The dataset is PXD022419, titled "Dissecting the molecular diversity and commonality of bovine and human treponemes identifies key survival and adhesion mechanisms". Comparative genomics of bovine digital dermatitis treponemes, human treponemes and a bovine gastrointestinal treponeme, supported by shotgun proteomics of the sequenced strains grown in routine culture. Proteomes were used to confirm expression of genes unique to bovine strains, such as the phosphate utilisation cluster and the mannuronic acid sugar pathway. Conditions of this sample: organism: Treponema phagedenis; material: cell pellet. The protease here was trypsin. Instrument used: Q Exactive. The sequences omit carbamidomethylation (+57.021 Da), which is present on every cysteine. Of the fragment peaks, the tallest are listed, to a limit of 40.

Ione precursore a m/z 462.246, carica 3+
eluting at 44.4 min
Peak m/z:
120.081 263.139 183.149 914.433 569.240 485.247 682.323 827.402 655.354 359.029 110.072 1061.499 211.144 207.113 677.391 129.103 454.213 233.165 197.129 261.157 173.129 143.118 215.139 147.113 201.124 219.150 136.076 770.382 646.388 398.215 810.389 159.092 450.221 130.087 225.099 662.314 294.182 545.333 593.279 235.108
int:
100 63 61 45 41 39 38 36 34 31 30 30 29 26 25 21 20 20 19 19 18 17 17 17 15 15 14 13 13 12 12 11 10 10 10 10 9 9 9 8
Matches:
- LPIFSGN[+0.9840]GLSHNK [0.99]
Modifications: deamidation on N7 | Monoisotopic mass: 1383.7147 Da | Share of listed intensity explained: 59% | Bonds covered: 10 of 12 | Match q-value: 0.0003 | Neutral mass: 1383.716 Da | Residues whose order the peaks leave open: L1-P2, G8-L9
Interpreted peaks:
mz,ion
110.072,Imm-H
120.081,Imm-F
129.103,y1-H2O
130.087,y1-NH3
147.113,y1
173.129,internal LS-CO
183.149,a2
201.124,internal LS
207.113,internal FS-CO
211.144,b2
225.099,internal SH
235.108,internal FS
261.157,y2
398.215,y3
485.247,y4
655.354,y6
770.382,y7
827.402,y8
914.433,y9
1061.499,y10